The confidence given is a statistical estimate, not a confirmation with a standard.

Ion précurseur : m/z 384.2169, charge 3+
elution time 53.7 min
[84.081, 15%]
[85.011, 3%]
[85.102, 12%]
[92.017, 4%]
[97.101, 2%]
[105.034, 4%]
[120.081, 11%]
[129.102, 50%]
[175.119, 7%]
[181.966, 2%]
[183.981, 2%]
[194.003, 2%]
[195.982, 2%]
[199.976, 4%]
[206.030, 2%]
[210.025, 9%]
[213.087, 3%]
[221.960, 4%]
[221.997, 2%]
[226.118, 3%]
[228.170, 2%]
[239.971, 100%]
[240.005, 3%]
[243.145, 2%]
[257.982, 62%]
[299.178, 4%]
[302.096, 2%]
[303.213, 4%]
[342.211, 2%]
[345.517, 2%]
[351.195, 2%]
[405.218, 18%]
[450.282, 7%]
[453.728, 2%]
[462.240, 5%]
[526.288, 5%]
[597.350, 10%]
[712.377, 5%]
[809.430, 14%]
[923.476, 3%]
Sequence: VKNPDFFKR, probability 99%
Chemical formula: C54H83N15O13 | Monoisotopic mass: 1149.6295 Da | Error: -0.5 ppm | Explained intensity: 29% | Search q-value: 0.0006 | Source protein: Cyclopropane-fatty-acyl-phospholipid synthase (cfa, P0A9H7) | Location: 41-49 | Neutral mass: 1149.629 Da | Order not fixed by the main ion series: none
Peak labels: 405.218 (y6^2), 84.081 (immonium K-17), 809.430 (y6), 120.081 (immonium F), 597.350 (y4), 175.119 (y1), 450.282 (y3), 712.377 (y5), 526.288 (y8^2), 462.240 (y7^2), 299.178 (y4^2), 303.213 (y2), 923.476 (y7), 453.728 (y7-17^2), 342.211 (b3), 228.170 (b2), 351.195 (y8^3)

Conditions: The material is from Escherichia coli. Protease used: trypsin. Tandem mass spectra were obtained on Q Exactive.